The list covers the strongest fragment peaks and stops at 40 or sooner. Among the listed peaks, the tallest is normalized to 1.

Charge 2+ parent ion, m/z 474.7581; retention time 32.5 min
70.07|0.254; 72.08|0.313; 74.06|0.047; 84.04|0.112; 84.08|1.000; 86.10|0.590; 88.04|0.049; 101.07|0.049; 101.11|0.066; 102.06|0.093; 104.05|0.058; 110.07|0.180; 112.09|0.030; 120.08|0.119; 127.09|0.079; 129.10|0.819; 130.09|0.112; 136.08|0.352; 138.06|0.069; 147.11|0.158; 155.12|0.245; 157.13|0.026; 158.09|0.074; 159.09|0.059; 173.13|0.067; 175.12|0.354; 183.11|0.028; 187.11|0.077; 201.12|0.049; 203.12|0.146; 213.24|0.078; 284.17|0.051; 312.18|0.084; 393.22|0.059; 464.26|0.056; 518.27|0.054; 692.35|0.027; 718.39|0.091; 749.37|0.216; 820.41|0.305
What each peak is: 84.08 = K-NH3 immonium; 86.10 = L/I immonium; 175.12 = y1; 820.41 = y8; 84.04 = E-H2O immonium; 102.06 = E immonium; 158.09 = y1-NH3; 101.11 = a1; 74.06 = T immonium; 112.09 = R-NH3 immonium; 692.35 = y6
Possible peptides:
  KGASTSELR (highly likely)
Modifications: none
Chemical formula: C38H69N13O15
Precursor error: -2.1 ppm
Measured neutral mass: 947.502 Da

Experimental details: Sample from Dreissena polymorpha. Cleaved with trypsin. Acquired on Q Exactive.